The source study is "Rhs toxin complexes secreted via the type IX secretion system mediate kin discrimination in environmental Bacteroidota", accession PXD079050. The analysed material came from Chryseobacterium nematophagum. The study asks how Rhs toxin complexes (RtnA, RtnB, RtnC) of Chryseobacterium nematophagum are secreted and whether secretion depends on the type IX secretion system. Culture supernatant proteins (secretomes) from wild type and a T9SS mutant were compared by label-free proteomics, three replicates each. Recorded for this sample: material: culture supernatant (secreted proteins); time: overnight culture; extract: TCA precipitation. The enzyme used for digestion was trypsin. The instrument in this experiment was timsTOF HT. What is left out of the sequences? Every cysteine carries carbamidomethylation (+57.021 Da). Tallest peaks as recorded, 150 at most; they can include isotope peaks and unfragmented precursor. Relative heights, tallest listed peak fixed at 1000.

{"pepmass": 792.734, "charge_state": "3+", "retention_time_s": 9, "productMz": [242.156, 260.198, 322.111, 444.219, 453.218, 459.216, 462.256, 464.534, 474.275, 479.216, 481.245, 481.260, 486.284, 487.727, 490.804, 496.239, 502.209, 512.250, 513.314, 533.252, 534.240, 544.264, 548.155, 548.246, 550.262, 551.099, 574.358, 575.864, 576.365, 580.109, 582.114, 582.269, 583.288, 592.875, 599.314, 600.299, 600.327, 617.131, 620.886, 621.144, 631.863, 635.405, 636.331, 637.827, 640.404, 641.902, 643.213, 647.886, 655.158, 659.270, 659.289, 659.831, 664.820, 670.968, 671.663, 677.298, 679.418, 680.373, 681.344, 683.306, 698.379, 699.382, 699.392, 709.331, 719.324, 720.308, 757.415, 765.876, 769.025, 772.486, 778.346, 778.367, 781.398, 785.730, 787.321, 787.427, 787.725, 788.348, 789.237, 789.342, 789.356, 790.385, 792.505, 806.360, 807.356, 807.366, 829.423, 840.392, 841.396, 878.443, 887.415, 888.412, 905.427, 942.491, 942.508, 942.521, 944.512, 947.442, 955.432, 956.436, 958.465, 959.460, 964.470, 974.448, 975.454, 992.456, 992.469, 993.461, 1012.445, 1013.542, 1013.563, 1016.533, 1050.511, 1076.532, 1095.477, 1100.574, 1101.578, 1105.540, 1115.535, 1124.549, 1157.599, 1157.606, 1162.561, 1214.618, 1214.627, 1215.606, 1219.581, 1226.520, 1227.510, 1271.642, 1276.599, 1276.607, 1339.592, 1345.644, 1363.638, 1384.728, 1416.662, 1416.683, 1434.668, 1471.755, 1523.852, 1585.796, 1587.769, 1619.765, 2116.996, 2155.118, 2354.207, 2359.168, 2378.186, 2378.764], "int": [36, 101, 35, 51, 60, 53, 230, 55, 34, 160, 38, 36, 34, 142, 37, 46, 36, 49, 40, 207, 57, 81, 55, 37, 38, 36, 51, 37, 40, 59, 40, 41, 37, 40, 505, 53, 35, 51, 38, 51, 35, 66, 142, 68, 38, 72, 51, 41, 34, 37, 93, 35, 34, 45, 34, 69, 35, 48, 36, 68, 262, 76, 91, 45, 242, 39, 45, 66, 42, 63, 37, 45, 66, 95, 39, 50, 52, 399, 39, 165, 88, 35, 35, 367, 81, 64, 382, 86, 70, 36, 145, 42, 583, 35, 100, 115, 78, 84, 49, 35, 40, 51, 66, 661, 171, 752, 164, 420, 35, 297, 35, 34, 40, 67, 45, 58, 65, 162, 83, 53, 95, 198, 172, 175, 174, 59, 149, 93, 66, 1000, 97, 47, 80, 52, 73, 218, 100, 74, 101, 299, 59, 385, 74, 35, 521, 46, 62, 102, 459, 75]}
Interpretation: RFNDWSVSIGGGSALMVHSDLK [confident, 99%]
PTMs: none
Monoisotopic mass: 2375.1692 Da
Matched intensity: 61%
Cleavages seen: 17 of 21
Measured neutral mass: 2375.180 Da
Fragment annotation: 260.198 -> y2, 453.218 -> b7 2+, 462.256 -> y4, 481.260 -> int LMVH, 487.727 -> b8-H2O 2+, 533.252 -> b4, 544.264 -> b9-H2O 2+, 599.314 -> y5, 636.331 -> y13 2+, 680.373 -> y6-H2O, 698.379 -> y6, 699.382 -> y6 13C, 709.331 -> b14-NH3 2+, 719.324 -> b5, 765.876 -> b15-NH3 2+, 778.367 -> a6, 788.348 -> b6-H2O, 789.356 -> b6-H2O 13C, 806.360 -> b6, 807.366 -> b6 13C, 829.423 -> y7, 887.415 -> b7-H2O, 888.412 -> b7-H2O 13C, 905.427 -> b7, 942.508 -> y8, 974.448 -> b8-H2O, 975.454 -> b8-H2O 13C, 992.456 -> b8, 992.469 -> b19-H2O 2+, 993.461 -> b8 13C, 1013.542 -> y9, 1100.574 -> y10, 1101.578 -> y10 13C, 1105.540 -> b9, 1115.535 -> b21 2+, 1157.599 -> y11, 1162.561 -> b10, 1214.618 -> y12, 1219.581 -> b11, 1271.642 -> y13, 1276.607 -> b12, 1345.644 -> b13-H2O, 1363.638 -> b13, 1384.728 -> y14, 1416.662 -> b14-H2O, 1434.668 -> b14, 1471.755 -> y15, 2116.996 -> b20